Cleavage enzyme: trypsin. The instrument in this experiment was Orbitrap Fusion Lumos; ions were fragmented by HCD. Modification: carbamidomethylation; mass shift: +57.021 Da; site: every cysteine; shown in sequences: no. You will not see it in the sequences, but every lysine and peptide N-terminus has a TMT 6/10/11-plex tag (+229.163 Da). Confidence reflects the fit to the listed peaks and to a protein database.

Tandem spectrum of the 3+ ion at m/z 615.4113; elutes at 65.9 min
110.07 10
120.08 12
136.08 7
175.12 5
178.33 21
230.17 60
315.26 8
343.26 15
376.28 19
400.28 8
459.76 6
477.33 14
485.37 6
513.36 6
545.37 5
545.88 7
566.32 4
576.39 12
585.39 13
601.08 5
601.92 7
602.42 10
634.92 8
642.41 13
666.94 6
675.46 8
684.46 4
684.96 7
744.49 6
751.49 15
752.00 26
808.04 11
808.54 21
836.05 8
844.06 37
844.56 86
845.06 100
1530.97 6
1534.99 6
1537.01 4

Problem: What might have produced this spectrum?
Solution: LGLELGKVVTK
Reliability: confident

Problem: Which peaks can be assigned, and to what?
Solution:
230.17	cleaved tag
315.26	a1
343.26	b1
376.28	y1
400.28	b2
477.33	y2
485.37	a3
513.36	b3
545.37	y6^2
576.39	y3
585.39	b7^2
601.92	y7^2
634.92	b8^2
642.41	b4
675.46	y4
684.46	b9^2
684.96	b9^2+i
751.49	y10^2
752.00	y10^2+i

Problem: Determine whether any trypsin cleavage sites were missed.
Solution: Total missed: 1 (after K7).

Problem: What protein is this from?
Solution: Ribose-phosphate pyrophosphokinase 1 (PRPS1, P60891), residues 23 to 33; the same sequence is also encoded elsewhere (other genes: 2).

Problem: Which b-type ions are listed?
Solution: b1, b2, b3, b4, b7, b8 and b9.